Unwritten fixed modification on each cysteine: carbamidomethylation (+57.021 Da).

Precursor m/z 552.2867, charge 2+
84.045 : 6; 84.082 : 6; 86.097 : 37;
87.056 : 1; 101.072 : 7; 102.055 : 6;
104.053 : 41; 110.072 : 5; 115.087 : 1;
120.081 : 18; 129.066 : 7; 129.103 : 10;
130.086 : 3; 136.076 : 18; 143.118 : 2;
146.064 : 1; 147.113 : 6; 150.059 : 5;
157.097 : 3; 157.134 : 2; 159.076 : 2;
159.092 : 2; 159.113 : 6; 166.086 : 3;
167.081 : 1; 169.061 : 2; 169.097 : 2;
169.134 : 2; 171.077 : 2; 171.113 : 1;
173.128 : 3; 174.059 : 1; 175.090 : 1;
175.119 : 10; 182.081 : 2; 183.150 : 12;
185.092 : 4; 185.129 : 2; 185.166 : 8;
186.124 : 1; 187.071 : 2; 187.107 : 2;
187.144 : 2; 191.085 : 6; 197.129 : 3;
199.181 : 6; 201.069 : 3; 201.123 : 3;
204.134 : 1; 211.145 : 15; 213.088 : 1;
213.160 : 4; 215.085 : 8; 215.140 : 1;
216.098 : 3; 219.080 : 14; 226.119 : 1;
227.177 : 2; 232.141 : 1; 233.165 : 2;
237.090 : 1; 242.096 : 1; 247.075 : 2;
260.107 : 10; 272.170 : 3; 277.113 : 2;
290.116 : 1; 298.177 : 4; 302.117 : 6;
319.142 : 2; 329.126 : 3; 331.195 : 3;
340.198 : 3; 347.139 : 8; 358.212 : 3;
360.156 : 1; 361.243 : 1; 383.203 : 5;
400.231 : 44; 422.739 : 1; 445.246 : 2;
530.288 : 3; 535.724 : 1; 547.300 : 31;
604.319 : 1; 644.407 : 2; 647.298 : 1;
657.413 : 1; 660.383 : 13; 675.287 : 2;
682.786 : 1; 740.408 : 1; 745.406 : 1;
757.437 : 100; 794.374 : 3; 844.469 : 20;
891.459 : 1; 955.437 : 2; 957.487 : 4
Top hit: GAMSPLFPAGR (confidence 99%)
Modified residues: none
Molecular formula: C49H78N14O13S
Mass error: -0.5 ppm
Matched intensity: 69%
Bond coverage: 8 of 10
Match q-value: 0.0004
From protein: Catalase (SMACR_06468, A0A8S8ZN54)
Residues: 639-649
Protein's organism: Sordaria macrospora
Neutral mass: 1102.559 Da
Residues whose order the peaks leave open: G1-A2, P8-A9
Annotation: imm(L/I) (86.10), a2 (101.07), imm(M) (104.05), imm(F) (120.08), b2 (129.07), internal SP-CO (157.10), internal SP-H2O (167.08), internal PA (169.10), y1 (175.12), internal PL-CO (183.15), internal SP (185.09), internal MS-CO (191.09), internal MS-H2O (201.07), internal PL (211.15), internal MS (219.08), internal PAG (226.12), y2 (232.14), b3-H2O (242.10), b3 (260.11), internal AMS (290.12), internal SPL (298.18), a4 (319.14), b4-H2O (329.13), b4 (347.14), internal PLF (358.21), y4-NH3 (383.20), y4 (400.23), y8++ (422.74), internal SPLF (445.25), y5 (547.30), y6 (660.38), y7-NH3 (740.41), y7 (757.44), y8 (844.47)

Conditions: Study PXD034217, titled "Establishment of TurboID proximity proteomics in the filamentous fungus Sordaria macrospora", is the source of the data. The biological material was derived from Sordaria macrospora. Conditions of this sample: material: mycelium; medium: Sordaria Westergaard's medium with 50 nM biotin and 40 mg/L arginine; time: 4 days growth; treatment: biotin boost 10 µM, 30 min; extract: biotin affinity purification (Strep-Tactin). Digestion protease: trypsin. Measured on Q Exactive HF. Note that fragments of known charge are reported as if singly charged.